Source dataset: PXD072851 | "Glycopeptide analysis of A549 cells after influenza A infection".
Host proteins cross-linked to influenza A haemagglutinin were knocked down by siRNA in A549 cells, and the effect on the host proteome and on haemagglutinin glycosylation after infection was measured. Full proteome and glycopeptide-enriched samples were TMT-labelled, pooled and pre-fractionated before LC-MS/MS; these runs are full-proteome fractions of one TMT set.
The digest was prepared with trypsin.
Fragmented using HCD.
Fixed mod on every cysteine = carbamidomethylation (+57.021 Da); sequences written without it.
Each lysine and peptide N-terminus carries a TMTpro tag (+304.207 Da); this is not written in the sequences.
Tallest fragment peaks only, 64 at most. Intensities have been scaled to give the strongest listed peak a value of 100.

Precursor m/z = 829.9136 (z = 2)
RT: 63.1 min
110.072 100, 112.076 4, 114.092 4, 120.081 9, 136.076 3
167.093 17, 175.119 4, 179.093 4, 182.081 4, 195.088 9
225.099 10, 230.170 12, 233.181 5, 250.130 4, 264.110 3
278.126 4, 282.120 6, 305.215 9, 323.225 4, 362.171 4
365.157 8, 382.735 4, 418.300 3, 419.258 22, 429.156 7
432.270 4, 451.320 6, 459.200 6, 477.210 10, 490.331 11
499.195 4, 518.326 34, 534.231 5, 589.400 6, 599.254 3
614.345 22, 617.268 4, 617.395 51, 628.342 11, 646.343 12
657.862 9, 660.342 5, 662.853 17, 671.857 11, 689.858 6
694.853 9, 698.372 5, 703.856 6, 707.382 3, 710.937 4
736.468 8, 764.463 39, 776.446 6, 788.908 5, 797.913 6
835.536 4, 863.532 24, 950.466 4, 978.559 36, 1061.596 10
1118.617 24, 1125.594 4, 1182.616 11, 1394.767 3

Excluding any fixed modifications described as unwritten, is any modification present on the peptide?
Yes, record oxidation on M7.

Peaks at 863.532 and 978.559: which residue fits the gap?
The step is 115.027; aspartate (D) has residue mass 115.027 and matches it.

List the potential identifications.
1. NVVFVDM(+15.99)GHSAY (very strong)

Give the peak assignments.
Imm-H	110.072
Imm-F	120.081
Imm-Y	136.076
internal-GH-CO	167.093
y1	182.081
internal-GH	195.088
internal-HS	225.099
internal-GHS-H2O	264.110
internal-GHS	282.120
whole tag	305.215
internal-FVD	362.171
b1	419.258
internal-M(+15.99)GHS	429.156
y4-H2O	459.200
y4	477.210
a2	490.331
b2	518.326
y5	534.231
a3	589.400
y6-CH4SO	617.268
b3	617.395
b9++	660.342
b10-H2O++	694.853
b10++	703.856
a4	736.468
b4	764.463
parent-CH4SO++	797.913
a5	835.536
b5	863.532
b6	978.559
b7-CH4SO	1061.596
b8-CH4SO	1118.617
b7	1125.594
b8	1182.616

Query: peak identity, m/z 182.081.
The annotation at m/z 182.081 is y1, which stands for the last residue (Y), charge 1+.

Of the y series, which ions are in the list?
y1, y4 and y5.

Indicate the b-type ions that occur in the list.
b1, b2, b3, b4, b5, b6, b7, b8, b9 and b10.

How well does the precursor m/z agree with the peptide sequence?
The calculated m/z is 829.9120, so the error is +1.9 ppm.